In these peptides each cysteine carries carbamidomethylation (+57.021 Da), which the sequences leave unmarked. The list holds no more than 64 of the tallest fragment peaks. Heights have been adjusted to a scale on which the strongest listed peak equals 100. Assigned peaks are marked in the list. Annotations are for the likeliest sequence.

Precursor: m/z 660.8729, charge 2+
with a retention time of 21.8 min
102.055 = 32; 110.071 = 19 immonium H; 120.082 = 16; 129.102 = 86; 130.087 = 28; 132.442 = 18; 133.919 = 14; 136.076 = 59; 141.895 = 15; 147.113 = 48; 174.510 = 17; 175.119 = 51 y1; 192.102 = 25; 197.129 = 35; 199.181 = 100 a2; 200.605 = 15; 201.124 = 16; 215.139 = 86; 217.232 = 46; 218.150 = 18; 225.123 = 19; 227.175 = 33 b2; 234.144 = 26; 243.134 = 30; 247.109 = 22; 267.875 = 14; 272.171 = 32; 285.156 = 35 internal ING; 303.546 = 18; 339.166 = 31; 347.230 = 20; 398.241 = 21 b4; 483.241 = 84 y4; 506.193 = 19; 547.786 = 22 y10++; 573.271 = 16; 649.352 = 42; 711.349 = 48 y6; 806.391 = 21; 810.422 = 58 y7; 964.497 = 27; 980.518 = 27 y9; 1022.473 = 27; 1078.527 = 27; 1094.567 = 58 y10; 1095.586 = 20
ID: LINGLVLDHGNR
Match probability: 99%
Chemical formula: C57H97N19O17 | Calculated monoisotopic mass: 1319.7310 Da | Mass error: +0.2 ppm | Species: Anncaliia algerae | Residues whose order the peaks leave open: L7-D8, H9-N11

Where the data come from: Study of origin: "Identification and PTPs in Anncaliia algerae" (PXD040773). Organism: Anncaliia algerae. Conditions of this sample: material: purified polar tubes from germinated spores; extract: 2.5% SDS extract. Digestion protease: trypsin. Spectra were acquired by HCD fragmentation; the instrument was Q Exactive HF.